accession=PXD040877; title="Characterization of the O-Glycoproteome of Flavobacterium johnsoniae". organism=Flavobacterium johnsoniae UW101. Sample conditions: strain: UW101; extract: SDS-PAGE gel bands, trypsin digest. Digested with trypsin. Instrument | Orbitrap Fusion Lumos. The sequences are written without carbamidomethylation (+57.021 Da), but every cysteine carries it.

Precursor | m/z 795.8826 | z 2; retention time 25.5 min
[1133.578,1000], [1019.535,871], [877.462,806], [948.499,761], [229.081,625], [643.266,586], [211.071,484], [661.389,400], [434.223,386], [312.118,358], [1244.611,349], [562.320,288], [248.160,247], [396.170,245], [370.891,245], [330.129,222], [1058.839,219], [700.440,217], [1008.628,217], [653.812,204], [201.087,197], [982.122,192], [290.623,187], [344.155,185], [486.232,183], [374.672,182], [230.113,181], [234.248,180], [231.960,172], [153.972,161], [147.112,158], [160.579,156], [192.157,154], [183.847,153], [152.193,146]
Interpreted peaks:
147.112 y1+
248.160 y2+
434.223 y4+
562.320 y5+
661.389 y6+
877.462 y8+
948.499 y9+
1019.535 y10+
1133.578 y11+
229.081 b2+
330.129 b3+
643.266 b6+
1244.611 y12-NH3+
211.071 b2-H2O+
312.118 b3-H2O+
201.087 a2+
230.113 internal TQ
344.155 internal TQN
Hits: {"[Acetyl]-DATQNAATDVKDATK": "fairly high"}
PTMs: acetylation on the N-terminus
Mass error: -1.7 ppm
Intensity explained: 72%
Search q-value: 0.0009
Protein: Hypothetical lipoprotein (Fjoh_1777, A5FJ14)
Position in protein: 66-80
Stretches of unproven order: D1-A2, T8-D9, D12-A13